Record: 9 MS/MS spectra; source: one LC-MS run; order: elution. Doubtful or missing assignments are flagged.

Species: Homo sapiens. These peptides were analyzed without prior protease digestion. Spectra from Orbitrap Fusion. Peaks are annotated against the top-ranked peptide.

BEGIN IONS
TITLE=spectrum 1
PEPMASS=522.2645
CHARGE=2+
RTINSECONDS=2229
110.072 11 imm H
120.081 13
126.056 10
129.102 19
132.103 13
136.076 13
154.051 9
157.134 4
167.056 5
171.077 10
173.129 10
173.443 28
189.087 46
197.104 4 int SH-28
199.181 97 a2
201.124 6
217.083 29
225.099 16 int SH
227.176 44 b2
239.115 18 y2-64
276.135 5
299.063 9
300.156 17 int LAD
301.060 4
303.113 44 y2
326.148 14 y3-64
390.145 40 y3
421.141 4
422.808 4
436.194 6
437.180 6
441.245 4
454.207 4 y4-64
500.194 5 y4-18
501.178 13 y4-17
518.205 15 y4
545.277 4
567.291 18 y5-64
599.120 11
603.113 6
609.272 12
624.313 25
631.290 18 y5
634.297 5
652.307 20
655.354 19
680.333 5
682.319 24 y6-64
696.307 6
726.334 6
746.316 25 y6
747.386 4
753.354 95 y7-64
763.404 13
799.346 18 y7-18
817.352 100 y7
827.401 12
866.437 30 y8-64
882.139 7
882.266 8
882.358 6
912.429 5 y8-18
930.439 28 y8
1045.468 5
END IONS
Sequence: ILADIQSHM[+15.9949]
How sure: 0.99
Close rivals: none in contention
Precursor error: +2.6 ppm
Intensity explained: 62%
Observed mass: 1042.514 Da

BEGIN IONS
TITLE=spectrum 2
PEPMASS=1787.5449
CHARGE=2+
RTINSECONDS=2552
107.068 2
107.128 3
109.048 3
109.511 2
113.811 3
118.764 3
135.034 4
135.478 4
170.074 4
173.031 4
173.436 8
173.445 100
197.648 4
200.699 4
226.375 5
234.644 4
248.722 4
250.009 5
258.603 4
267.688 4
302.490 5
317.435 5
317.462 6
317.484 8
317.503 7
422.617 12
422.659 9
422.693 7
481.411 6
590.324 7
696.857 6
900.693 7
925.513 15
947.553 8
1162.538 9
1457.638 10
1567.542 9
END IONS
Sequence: no peptide assigned
Observed mass: 3573.075 Da

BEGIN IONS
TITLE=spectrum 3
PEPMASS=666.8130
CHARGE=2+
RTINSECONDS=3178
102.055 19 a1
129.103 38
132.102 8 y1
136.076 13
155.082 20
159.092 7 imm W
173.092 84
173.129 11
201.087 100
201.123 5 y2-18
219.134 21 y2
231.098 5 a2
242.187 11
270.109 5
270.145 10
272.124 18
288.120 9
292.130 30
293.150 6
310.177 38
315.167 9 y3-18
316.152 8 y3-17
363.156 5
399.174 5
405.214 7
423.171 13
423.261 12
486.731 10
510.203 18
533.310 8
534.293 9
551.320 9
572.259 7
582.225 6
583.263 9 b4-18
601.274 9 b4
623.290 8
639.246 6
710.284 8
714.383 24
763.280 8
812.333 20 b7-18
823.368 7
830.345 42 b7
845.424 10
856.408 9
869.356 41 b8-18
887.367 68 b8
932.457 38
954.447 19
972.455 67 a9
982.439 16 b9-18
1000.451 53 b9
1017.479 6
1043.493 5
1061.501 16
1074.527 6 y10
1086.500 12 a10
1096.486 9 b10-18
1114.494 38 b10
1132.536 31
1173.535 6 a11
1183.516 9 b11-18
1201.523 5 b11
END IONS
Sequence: EEWRGGDGINSI
How sure: 0.99
Close rivals: none in contention
Precursor error: +0.6 ppm
Intensity explained: 41%
Observed mass: 1331.611 Da
Likely interfering peptide: AEAESMYQIKY (2+), giving b2 201.09, b3 272.12, y2 310.18, y3 423.26, y4 551.32, y5 714.38, y6 845.42, y7 932.46, y8 1061.50, y9 1132.54

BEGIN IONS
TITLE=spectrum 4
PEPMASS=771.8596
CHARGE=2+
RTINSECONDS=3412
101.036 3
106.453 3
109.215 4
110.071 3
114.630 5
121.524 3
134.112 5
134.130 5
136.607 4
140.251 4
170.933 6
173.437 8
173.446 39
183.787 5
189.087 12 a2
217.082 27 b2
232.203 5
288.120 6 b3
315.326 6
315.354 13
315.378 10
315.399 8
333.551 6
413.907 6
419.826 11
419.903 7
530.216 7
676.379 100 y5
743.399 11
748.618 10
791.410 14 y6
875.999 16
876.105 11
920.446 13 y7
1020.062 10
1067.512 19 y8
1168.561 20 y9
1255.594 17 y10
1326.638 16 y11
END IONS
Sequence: SEASTFEDPQRLY
How sure: 0.99
Close rivals: none in contention
Precursor error: +3.1 ppm
Intensity explained: 51%
Observed mass: 1541.705 Da

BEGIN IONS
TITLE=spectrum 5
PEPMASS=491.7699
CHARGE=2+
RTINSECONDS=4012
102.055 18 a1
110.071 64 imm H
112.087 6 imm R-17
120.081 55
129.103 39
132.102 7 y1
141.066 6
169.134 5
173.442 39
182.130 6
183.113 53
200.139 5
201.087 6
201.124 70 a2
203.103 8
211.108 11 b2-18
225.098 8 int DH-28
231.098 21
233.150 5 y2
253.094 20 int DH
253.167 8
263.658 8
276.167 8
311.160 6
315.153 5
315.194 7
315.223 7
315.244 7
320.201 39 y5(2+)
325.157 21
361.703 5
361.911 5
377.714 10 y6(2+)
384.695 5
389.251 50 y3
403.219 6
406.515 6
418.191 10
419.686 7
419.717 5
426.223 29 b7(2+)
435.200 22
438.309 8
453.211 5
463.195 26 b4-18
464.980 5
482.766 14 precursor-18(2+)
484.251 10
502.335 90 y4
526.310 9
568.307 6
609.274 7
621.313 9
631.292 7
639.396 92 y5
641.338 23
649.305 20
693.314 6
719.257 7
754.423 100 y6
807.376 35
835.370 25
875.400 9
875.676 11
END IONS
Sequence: EVDHIRTI
How sure: 0.98
Close rivals: none in contention
Precursor error: +0.9 ppm
Intensity explained: 53%
Observed mass: 981.525 Da

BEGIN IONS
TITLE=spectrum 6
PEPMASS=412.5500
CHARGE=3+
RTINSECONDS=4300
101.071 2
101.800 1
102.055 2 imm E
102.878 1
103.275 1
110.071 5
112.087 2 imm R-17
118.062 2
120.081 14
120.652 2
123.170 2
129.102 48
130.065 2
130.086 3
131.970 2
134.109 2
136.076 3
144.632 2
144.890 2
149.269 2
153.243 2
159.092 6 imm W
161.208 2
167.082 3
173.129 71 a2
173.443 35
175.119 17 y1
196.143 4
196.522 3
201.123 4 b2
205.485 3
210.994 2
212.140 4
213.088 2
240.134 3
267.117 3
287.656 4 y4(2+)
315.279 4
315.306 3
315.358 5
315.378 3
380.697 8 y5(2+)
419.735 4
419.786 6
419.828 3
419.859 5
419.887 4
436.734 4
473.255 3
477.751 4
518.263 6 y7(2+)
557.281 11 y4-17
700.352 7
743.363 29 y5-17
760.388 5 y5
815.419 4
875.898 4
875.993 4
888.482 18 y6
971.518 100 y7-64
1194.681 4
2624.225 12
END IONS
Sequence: SIM[+15.9949]KWNRER
How sure: 0.98
Close rivals: none in contention
Precursor error: +3.3 ppm
Intensity explained: 54%
Observed mass: 1234.628 Da

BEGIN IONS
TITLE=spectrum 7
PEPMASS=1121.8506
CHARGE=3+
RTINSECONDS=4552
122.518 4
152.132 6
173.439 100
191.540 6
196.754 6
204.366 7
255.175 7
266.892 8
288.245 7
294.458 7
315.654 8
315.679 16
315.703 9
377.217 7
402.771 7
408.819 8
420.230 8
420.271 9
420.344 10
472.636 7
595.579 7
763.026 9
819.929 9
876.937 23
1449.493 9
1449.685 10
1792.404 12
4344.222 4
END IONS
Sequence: unknown
Observed mass: 3362.530 Da

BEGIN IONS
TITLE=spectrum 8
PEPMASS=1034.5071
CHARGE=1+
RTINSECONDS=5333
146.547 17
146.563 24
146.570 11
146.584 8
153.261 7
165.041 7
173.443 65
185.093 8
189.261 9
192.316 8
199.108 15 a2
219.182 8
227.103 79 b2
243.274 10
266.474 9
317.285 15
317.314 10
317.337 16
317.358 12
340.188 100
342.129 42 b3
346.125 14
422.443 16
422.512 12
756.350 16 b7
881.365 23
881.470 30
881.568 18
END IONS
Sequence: PEDVSEVIF
How sure: 0.55
Close rivals: none in contention
Observed mass: 1033.500 Da

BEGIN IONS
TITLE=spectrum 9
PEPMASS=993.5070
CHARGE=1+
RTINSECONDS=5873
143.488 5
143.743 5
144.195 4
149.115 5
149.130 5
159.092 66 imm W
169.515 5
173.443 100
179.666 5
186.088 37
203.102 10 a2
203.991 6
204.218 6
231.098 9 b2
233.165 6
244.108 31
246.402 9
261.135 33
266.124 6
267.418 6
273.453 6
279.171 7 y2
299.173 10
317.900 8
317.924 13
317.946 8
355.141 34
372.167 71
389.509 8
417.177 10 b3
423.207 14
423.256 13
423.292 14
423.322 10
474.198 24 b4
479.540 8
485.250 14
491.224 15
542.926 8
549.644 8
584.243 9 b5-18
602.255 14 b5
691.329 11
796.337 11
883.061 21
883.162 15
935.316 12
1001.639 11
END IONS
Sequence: TEWGQIFI
How sure: 0.90
Close rivals: none in contention
Precursor error: +3.0 ppm
Intensity explained: 19%
Observed mass: 992.500 Da